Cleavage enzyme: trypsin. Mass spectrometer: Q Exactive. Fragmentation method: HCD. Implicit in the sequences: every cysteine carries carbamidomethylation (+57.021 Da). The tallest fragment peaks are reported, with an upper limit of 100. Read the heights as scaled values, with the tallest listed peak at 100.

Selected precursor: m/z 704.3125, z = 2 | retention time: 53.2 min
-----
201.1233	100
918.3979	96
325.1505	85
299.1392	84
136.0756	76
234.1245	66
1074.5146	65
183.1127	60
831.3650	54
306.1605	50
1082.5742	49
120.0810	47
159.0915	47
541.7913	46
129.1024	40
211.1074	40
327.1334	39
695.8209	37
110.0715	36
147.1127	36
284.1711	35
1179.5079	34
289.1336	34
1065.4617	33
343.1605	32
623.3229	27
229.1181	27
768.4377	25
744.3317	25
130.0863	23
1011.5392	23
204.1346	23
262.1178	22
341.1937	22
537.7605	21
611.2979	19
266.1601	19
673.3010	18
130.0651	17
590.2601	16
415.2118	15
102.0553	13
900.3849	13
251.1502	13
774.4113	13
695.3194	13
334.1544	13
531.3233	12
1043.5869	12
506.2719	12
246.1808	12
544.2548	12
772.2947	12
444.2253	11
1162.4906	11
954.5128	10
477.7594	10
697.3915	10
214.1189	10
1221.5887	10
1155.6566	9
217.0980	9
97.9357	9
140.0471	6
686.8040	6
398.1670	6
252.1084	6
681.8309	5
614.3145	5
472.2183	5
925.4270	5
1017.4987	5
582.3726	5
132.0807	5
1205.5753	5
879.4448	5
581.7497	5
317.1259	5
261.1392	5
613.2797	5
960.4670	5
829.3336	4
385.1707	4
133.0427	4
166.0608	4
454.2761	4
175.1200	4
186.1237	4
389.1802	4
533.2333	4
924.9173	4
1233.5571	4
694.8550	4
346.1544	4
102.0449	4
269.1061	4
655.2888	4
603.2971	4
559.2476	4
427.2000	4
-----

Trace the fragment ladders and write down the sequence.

Precursor m/z 704.3125 at 2+ works out to 1406.610 Da neutral mass.

y ladder (C-terminus first), start = water + proton (19.018):
y1 147.1127: +128.0949 = K
y2 284.1711: +137.0584 = H
y3 415.2118: +131.0407 = M
y4 544.2548: +129.0430 = E
y5 673.3010: +129.0462 = E
y6 744.3317: +71.0307 = A
y7 831.3650: +87.0333 = S
y8 918.3979: +87.0329 = S
y9 1065.4617: +147.0638 = F
y10 1179.5079: +114.0462 = N
What remains between the final y ion and the whole peptide (MH+)? 228.11 = a gap, perhaps D + L/I, or E + V, or M + P

Starting from a proton (1.007), the b series reads from the N-terminus:
b2 229.1181: +228.1108 = a gap, perhaps D + L/I, or E + V, or M + P
b3 343.1605: +114.0424 = N

Together the steps give <gap 228.1108>NFSSAEEMHK, with each open stretch written as its mass.

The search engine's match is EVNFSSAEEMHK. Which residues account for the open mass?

Gap 228.1108 -> EV (228.111)
Peptide mass: 1406.614 Da (calculated).

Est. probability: 0.99
Fragment annotation: 102.0553 [a1], 110.0715 [Imm-H], 120.0810 [Imm-F], 129.1024 [y1-18], 130.0863 [y1-17], 147.1127 [y1], 186.1237 [int. VN-28], 201.1233 [a2], 211.1074 [b2-18], 214.1189 [int. VN], 229.1181 [b2], 234.1245 [int. NF-28], 262.1178 [int. NF], 266.1601 [y2-18], 269.1061 [int. MH], 284.1711 [y2], 325.1505 [b3-18], 343.1605 [b3], 415.2118 [y3], 472.2183 [b4-18], 533.2333 [y9^2], 544.2548 [y4], 559.2476 [b5-18], 581.7497 [y10-17^2], 590.2601 [y10^2], 655.2888 [y5-18], 673.3010 [y5], 744.3317 [y6], 831.3650 [y7], 900.3849 [y8-18], 918.3979 [y8], 1065.4617 [y9], 1162.4906 [y10-17], 1179.5079 [y10]
Probable co-eluting peptide: YYAGWADKIHGK/2 at m/z 704.85, with 204.1346 [y2], 327.1334 [b2], 341.1937 [y3], 454.2761 [y4], 582.3726 [y5], 768.4377 [y7], 954.5128 [y8], 1011.5392 [y9], 1082.5742 [y10], 1205.5753 [b10]